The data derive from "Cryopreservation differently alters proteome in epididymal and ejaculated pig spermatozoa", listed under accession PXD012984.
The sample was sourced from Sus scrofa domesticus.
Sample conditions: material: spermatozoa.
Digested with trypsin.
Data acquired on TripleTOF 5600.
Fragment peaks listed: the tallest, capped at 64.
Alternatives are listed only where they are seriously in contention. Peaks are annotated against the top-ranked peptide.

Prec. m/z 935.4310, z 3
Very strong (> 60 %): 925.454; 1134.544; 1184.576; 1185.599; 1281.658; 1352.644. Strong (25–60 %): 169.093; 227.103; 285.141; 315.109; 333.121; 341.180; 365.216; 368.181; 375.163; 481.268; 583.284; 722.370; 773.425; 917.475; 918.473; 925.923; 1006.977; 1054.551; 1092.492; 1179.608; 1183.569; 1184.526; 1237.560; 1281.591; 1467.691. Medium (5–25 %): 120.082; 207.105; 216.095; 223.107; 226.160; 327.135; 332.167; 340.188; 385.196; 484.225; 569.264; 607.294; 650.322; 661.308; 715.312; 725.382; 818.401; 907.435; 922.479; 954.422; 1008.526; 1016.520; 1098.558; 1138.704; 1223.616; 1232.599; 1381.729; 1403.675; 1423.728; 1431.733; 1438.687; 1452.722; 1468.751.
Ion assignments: 1352.644 = y11; 1134.544 = y9; 925.454 = y16^2; 315.109 = b3-18; 1467.691 = y12; 1006.977 = y17^2; 1281.591 = y10; 918.473 = y7; 333.121 = b3; 332.167 = int(LMS); 120.082 = Imm-F
Putative peptide: ATC[Carbamidomethyl]LMSQYPALTDAFSEC[Carbamidomethyl]SFVHLR
Probability correct: 90%
Elemental formula: C122H186N32O38S3 | Theoretical neutral mass: 2803.2768 Da | Mass error: -2.0 ppm | Matched intensity: 28% | Bond coverage: 8 of 23 | Source protein: Uncharacterized protein (A0A8D0I983) | Order not shown by the fragments: A1-C3, L4-Q7, P9-T12, S16-E17, C18-R24